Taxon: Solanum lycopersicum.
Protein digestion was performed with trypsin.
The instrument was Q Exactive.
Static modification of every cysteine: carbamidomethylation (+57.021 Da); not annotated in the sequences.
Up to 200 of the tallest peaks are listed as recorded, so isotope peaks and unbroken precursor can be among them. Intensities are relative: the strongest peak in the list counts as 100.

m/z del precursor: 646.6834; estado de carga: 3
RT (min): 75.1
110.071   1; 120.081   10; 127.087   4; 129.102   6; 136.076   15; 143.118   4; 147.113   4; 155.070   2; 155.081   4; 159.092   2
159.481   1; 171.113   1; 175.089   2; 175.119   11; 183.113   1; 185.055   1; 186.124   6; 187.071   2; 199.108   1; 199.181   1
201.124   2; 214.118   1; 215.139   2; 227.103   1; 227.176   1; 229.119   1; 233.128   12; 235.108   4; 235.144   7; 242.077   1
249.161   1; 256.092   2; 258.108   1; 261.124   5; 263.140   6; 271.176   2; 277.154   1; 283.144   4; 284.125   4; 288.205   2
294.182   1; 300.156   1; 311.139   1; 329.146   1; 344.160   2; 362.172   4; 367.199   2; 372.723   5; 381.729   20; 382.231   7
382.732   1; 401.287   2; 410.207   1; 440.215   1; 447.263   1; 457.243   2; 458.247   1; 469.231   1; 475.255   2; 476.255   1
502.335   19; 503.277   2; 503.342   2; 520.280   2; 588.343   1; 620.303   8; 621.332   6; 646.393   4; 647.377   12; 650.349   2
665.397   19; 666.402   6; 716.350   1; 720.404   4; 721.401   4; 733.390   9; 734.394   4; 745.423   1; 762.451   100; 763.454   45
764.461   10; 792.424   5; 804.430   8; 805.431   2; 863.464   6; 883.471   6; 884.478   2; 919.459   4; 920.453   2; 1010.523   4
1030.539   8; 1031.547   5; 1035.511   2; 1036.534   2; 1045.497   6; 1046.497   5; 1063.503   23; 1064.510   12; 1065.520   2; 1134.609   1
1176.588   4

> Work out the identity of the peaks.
[(175.119, "y1 +R"), (288.205, "y2 +I"), (401.287, "y3 +I"), (502.335, "y4 +T"), (665.397, "y5 +Y"), (762.451, "y6 +P"), (381.729, "y6 2+"), (1134.609, "y10"), (457.243, "b4"), (620.303, "b5 +Y"), (733.390, "b6 +L"), (367.199, "b6 2+"), (804.430, "b7 +A"), (919.459, "b8 +D"), (1063.503, "b10 +SG"), (1176.588, "b11 +I"), (271.176, "y2-NH3"), (745.423, "y6-NH3"), (372.723, "y6-H2O 2+"), (183.113, "b2-NH3"), (440.215, "b4-NH3"), (716.350, "b6-NH3"), (1045.497, "b10-H2O"), (1035.511, "a10"), (143.118, "int(GI-CO)"), (171.113, "int(GI)"), (187.071, "int(AD)"), (199.181, "int(II-CO)"), (215.139, "int(TI)"), (227.176, "int(II)"), (233.128, "int(PY-CO)"), (249.161, "int(YL-CO)"), (258.108, "int(EQ)"), (261.124, "int(PY)"), (277.154, "int(YL)"), (300.156, "int(LAD)"), (329.146, "int(AEQ)"), (344.160, "int(PYT-H2O)"), (362.172, "int(PYT)"), (475.255, "int(IPYT)"), (588.343, "int(PYTII)"), (136.076, "immonium Y"), (382.231, "y6 2+ iso1"), (382.732, "y6 2+ iso2"), (476.255, "int(IPYT) iso1"), (503.342, "y4 iso1"), (666.402, "y5 iso1"), (734.394, "b6 iso1"), (763.454, "y6 iso1"), (764.461, "y6 iso2"), (805.431, "b7 iso1"), (1046.497, "b10-H2O iso1"), (1064.510, "b10 iso1"), (1065.520, "b10 iso2")]

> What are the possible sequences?
KAEQYLADSGIPYTIIR, confident

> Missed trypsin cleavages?
1 missed: after K1.

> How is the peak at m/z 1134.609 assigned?
m/z 1134.609 is due to y10, that is, the last 10 residues (DSGIPYTIIR), charge 1+.